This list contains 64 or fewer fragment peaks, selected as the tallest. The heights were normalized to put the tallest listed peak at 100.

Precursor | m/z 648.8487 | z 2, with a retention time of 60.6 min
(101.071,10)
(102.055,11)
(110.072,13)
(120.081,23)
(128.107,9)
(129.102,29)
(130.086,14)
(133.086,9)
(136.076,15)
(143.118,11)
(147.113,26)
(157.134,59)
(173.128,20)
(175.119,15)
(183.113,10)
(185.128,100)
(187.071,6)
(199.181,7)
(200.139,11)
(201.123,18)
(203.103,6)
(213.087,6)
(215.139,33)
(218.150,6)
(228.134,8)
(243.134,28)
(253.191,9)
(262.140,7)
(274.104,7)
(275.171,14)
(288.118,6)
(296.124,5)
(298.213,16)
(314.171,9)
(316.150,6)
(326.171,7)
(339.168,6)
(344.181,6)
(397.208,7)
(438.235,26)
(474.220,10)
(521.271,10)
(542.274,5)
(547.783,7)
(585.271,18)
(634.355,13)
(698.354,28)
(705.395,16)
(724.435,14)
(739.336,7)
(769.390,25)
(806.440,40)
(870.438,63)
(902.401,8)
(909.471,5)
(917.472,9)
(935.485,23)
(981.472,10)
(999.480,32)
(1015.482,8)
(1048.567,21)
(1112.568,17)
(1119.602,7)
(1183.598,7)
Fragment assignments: 147.113 = y1 +K, 218.150 = y2 +A, 275.171 = y3 +G, 438.235 = y4 +Y, 585.271 = y5 +M(ox), 698.354 = y6 +L, 769.390 = y7 +A, 870.438 = y8 +T, 999.480 = y9 +E, 1112.568 = y10 +L, 1183.598 = y11 +A, 185.128 = b2 +LA, 298.213 = b3 +L, 129.102 = y1-H2O, 130.086 = y1-NH3, 200.139 = y2-H2O, 201.123 = y2-NH3, 521.271 = y5-CH4SO, 634.355 = y6-CH4SO, 705.395 = y7-CH4SO, 806.440 = y8-CH4SO, 935.485 = y9-CH4SO, 981.472 = y9-H2O, 1048.567 = y10-CH4SO, 547.783 = y10-H2O++, 1119.602 = y11-CH4SO, 157.134 = a2, 215.139 = int LE-CO, 243.134 = int LE, 314.171 = int ALE, 326.171 = int LET-H2O, 344.181 = int LET, 102.055 = imm E, 136.076 = imm Y
Proposed sequence: LALETALM(ox)YGAK (confidence 99%)
Formula: C58H97N13O18S; Precursor mass error: +2.6 ppm; Protein's organism: Homo sapiens

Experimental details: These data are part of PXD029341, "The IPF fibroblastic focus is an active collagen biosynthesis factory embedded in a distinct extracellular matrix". Species of origin: Homo sapiens. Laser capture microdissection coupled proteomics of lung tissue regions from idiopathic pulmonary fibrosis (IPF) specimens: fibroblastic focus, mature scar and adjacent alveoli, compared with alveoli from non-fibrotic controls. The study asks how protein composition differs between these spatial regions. Sample details: material: lung tissue, laser capture microdissected; clinical group: non-fibrotic control. Digest: trypsin. Data were collected with HCD fragmentation on Q Exactive HF.